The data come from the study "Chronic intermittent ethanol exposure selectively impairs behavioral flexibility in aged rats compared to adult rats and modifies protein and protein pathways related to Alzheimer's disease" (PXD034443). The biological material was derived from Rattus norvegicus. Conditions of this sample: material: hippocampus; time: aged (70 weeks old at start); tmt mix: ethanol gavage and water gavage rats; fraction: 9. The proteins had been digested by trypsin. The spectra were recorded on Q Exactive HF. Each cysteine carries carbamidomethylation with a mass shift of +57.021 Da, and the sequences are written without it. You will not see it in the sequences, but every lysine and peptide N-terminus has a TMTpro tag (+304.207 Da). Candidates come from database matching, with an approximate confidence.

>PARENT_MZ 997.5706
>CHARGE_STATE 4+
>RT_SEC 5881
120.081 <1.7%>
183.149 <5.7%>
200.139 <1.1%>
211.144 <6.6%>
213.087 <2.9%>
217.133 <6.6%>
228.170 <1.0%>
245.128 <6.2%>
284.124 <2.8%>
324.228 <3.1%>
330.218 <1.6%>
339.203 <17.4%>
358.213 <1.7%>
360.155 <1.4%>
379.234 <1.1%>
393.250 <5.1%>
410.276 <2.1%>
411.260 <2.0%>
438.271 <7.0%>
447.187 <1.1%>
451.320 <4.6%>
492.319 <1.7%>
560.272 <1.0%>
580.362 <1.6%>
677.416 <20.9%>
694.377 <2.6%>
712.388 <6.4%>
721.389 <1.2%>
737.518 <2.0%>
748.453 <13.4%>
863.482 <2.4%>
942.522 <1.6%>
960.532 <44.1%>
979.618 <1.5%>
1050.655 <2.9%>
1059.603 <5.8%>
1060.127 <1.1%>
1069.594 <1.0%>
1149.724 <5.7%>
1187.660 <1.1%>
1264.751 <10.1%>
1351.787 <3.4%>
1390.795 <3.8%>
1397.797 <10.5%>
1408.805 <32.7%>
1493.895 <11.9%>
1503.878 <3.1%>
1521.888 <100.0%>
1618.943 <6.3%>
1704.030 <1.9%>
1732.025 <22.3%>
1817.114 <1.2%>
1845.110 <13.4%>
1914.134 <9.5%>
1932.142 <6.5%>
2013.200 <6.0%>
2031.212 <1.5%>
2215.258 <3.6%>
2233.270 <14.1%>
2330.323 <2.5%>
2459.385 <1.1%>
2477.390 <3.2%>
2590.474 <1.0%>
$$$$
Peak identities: 451.320 [y1 +K] | 580.362 [y2 +E] | 677.416 [y3 +P] | 748.453 [y4 +A] | 863.482 [y5 +D] | 960.532 [y6 +P] | 1059.603 [y7 +V] | 1187.660 [y8 +Q] | 1397.797 [y10 +PL] | 737.518 [b1 +K] | 979.618 [b4 +GGQ] | 1050.655 [b5 +A] | 1149.724 [b6 +V] | 1264.751 [b7 +D] | 1351.787 [b8 +S] | 1408.805 [b9 +G] | 1521.888 [b10 +I] | 1618.943 [b11 +P] | 1732.025 [b12 +L] | 1845.110 [b13 +L] | 1932.142 [b14 +S] | 2031.212 [b15 +V] | 2233.270 [b17 +SD] | 2330.323 [b18 +P] | 2477.390 [b19 +F] | 2590.474 [b20 +I] | 942.522 [y6-H2O] | 1390.795 [b9-H2O] | 1503.878 [b10-H2O] | 1914.134 [b14-H2O] | 2013.200 [b15-H2O] | 2215.258 [b17-H2O] | 2459.385 [b19-H2O] | 1493.895 [a10] | 1704.030 [a12] | 1817.114 [a13] | 183.149 [IP-CO internal] | 211.144 [IP internal] | 213.087 [DP internal] | 217.133 [PF-CO internal] | 245.128 [PF internal] | 284.124 [PDA internal] | 324.228 [IPL internal] | 339.203 [PLQ internal] | 358.213 [PFI internal] | 360.155 [DPF internal] | 411.260 [PLLS internal] | 438.271 [PLQV internal] | 447.187 [SDPF internal] | 120.081 [Imm-F]
Suggested sequence: KGGQAVDSGIPLLSVSDPFIPLQVPDAPEK
How sure: confident, 99%
Mods: only the fixed ones
Chemical formula: C163[13C]21H299N37[15N]6O53
Calculated monoisotopic mass: 3986.2550 Da
Explained intensity: 94%
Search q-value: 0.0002
Taxon: Rattus norvegicus
Measured neutral mass: 3986.253 Da